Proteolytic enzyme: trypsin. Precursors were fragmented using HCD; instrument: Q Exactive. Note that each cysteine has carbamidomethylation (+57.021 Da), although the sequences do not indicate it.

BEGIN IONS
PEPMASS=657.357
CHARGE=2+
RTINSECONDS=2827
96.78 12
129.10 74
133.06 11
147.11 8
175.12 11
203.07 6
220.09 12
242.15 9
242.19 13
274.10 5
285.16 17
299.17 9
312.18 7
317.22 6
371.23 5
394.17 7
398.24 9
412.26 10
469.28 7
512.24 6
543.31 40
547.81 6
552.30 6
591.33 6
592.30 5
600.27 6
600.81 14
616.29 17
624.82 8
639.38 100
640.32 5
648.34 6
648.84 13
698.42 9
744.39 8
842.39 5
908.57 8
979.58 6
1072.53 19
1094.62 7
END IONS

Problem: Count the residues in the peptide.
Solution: The peptide is 12 residues long.

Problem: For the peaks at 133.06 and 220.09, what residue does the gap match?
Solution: With a residue mass of 87.03, serine (S) matches the gap of 87.03.

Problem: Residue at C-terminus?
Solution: Asparagine, symbol N.

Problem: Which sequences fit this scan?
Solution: IKEQAKPIADSN
Est. probability: 0.99

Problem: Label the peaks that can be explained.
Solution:
133.06 y1
203.07 y2-NH3
220.09 y2
242.19 b2
274.10 internal ADS
371.23 b3
398.24 b7++
547.81 b10++
591.33 b11++
592.30 y11-NH3++
600.81 y11++
616.29 y6
648.84 p-NH3++
698.42 b6
744.39 y7
979.58 b9
1072.53 y10
1094.62 b10

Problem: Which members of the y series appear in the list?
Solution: y1, y2, y6, y7, y10 and y11.

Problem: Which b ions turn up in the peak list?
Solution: b2, b3, b6, b7, b9, b10 and b11.